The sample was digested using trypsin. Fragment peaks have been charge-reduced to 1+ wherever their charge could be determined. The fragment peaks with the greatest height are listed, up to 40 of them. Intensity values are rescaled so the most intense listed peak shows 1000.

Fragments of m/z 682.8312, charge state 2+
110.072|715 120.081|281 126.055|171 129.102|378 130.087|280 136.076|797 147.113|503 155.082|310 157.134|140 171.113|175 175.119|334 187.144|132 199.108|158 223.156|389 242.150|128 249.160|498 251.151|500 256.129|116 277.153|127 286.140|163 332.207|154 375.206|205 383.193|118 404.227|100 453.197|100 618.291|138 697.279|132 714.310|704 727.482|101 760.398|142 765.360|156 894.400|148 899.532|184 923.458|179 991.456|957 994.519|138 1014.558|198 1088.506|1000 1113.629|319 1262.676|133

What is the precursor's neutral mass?
It comes to 1363.648 Da, via (m/z − 1.00728) × 2.

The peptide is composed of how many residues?
The peptide is 11 residues long.

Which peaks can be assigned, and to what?
147.113 y1 +K; 375.206 y3 +PM; 765.360 y6 +EFN; 894.400 y7 +E; 991.456 y8 +P; 1088.506 y9 +P; 277.153 b2 +YI; 129.102 y1-H2O; 130.087 y1-NH3; 249.160 a2; 453.197 PPEE internal; 714.310 PPEEFN internal; 120.081 Imm-F; 136.076 Imm-Y

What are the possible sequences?
YIPPEEFNPMK, probability 0.98

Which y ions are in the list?
y1, y3, y6, y7, y8 and y9.

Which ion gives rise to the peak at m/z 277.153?
The signal at m/z 277.153 is annotated b2: the first 2 residues (YI), charge 1+.

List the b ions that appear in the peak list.
b2.

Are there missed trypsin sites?
No site was missed.